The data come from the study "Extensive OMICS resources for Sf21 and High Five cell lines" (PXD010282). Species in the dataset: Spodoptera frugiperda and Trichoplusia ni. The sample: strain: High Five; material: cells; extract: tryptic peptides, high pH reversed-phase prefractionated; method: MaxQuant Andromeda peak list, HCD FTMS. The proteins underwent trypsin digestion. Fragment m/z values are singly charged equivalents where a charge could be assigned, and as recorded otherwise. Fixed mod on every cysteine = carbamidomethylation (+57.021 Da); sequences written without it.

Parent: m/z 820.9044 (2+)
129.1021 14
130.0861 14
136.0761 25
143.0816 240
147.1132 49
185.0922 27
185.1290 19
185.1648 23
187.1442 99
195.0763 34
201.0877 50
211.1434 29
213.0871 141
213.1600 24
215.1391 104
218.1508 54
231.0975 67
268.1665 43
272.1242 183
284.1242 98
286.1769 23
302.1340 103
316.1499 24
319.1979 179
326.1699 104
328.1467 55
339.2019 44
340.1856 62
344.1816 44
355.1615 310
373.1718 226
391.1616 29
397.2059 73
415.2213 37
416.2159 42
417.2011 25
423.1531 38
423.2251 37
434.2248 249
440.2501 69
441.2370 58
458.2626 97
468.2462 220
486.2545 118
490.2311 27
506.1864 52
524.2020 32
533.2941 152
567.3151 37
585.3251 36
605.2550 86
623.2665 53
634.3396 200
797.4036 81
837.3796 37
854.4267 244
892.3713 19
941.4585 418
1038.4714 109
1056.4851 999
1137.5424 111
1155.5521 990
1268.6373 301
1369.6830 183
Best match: AAETLVDSGYTVDTAK
Probability correct: 99%
Formula: C70H113N17O28
Monoisotopic mass: 1639.7941 Da
Precursor error: +0.1 ppm
Bonds covered: 14 of 15
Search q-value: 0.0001
Source protein: Uncharacterized protein LOC113494126 isoform X1 (LOC113494126, A0A7E5VIJ3)
Residues: 6789-6804
Taxon: Trichoplusia ni
Measured neutral mass: 1639.794 Da
Order not shown by the fragments: none
Identified fragments:
- y1 +K, 147.11
- y2 +A, 218.15
- y3 +T, 319.20
- y4 +D, 434.22
- y5 +V, 533.29
- y6 +T, 634.34
- y7 +Y, 797.40
- y8 +G, 854.43
- y9 +S, 941.46
- y10 +D, 1056.49
- y11 +V, 1155.55
- y12 +L, 1268.64
- y13 +T, 1369.68
- b2 +AA, 143.08
- b3 +E, 272.12
- b4 +T, 373.17
- b5 +L, 486.25
- b6 +V, 585.33
- y1-18, 129.10
- y1-17, 130.09
- y4-18, 416.22
- y4-17, 417.20
- y10-18, 1038.47
- y11-18, 1137.54
- b4-18, 355.16
- b5-18, 468.25
- b6-18, 567.32
- a5, 458.26
- LV-28 internal, 185.16
- TL-28 internal, 187.14
- AE internal, 201.09
- ET-18 internal, 213.09
- LV internal, 213.16
- TL internal, 215.14
- ET internal, 231.10
- AET-18 internal, 284.12
- AET internal, 302.13
- TVD internal, 316.15
- ETL-18 internal, 326.17
- ETL internal, 344.18
- AETL internal, 415.22
- DSGY internal, 423.15
- imm Y, 136.08